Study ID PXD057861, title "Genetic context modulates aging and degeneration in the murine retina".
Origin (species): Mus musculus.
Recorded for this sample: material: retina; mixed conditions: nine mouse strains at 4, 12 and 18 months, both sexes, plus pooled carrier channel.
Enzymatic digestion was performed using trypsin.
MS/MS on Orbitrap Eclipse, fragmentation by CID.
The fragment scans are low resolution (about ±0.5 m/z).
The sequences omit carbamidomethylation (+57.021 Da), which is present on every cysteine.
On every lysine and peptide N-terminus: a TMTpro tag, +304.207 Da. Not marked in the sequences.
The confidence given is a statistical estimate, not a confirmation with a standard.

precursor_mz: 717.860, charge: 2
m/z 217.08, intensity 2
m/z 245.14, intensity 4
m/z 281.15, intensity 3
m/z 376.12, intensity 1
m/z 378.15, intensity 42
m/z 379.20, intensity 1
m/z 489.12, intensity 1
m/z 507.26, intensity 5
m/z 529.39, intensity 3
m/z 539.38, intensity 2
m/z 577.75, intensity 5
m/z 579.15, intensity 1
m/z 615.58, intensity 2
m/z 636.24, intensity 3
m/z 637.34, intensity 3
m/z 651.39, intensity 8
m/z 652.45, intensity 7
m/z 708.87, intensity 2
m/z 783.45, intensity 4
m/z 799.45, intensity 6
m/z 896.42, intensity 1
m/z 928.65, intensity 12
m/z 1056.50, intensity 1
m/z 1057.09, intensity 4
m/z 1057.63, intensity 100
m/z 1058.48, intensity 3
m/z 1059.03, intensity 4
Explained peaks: 378.15 [y3], 507.26 [y4], 636.24 [y5], 799.45 [b6], 928.65 [b7], 1057.63 [b8], 708.87 [precursor-H2O++], 379.20 [y3 isotope], 1058.48 [b8 isotope]
Best match: AGPTPAEEVME
How sure: likely
Alternative assignments: none